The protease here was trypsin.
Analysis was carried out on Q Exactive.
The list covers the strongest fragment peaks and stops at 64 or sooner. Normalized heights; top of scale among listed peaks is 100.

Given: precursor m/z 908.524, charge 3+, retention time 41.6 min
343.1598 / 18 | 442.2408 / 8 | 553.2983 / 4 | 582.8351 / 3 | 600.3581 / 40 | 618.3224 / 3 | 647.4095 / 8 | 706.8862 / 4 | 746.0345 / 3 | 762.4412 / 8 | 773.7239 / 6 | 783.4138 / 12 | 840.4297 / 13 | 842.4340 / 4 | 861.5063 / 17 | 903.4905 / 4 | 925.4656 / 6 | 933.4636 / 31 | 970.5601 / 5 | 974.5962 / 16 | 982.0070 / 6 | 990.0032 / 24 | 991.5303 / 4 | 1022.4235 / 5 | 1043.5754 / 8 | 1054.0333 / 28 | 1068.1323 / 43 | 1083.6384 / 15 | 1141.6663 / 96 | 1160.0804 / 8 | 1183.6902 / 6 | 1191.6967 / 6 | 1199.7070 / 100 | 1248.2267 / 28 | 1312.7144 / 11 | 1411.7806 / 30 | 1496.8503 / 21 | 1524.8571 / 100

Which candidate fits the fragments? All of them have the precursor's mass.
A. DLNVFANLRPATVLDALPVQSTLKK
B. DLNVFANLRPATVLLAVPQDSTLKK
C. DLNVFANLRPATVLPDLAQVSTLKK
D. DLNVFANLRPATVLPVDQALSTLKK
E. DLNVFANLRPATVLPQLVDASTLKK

Answer: E
Tally of matched b and y ions: 10 for A, 10 for B, 10 for C, 10 for D and 14 for E.

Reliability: 99%
Ions assigned:
y11 1199.71
b14 1524.86
y21^2 1141.67
y20^2 1068.13
y11^2 600.36
b13 1411.78
y23^2 1248.23
b3 343.16
y8 861.51
y9 974.60
b12 1312.71
y6 647.41
b9 1043.58
b4 442.24
y7 762.44
internal-PQLVD 553.30